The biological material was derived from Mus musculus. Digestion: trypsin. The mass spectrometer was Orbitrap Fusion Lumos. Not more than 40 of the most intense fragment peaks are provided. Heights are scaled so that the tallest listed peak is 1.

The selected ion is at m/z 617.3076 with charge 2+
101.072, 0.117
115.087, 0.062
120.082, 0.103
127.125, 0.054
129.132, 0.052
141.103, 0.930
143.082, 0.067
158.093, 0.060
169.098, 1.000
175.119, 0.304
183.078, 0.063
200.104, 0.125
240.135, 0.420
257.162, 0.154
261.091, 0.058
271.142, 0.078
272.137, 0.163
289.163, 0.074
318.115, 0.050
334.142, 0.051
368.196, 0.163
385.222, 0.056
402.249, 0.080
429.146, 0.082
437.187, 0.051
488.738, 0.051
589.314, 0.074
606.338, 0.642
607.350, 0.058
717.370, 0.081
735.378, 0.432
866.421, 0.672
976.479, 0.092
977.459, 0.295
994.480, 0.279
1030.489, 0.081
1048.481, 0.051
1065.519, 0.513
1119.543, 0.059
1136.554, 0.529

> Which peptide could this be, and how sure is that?
PAAQMEGFLNR, 0.99

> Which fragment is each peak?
[(169.098, "b2"), (141.103, "a2"), (866.421, "y7"), (606.338, "y5"), (1136.554, "y10"), (1065.519, "y9"), (735.378, "y6"), (240.135, "b3"), (175.119, "y1"), (977.459, "y8-NH3"), (994.480, "y8"), (368.196, "b4"), (272.137, "y2-NH3"), (200.104, "int AQ"), (101.072, "imm. Q"), (120.082, "imm. F"), (976.479, "y8-H2O"), (717.370, "y6-H2O"), (402.249, "y3"), (271.142, "int AAQ"), (589.314, "y5-NH3"), (289.163, "y2"), (143.082, "int AA"), (115.087, "int AA-CO"), (158.093, "y1-NH3"), (261.091, "int ME"), (385.222, "y3-NH3"), (334.142, "int EGF"), (488.738, "y8-H2O++"), (318.115, "int MEG")]

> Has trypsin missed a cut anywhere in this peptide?
The peptide contains none.

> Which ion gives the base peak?
That peak, m/z 169.098, is b2: the first 2 residues (PA), charge 1+.

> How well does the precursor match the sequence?
The calculated m/z equals 617.3059; accordingly, the error equals +2.8 ppm.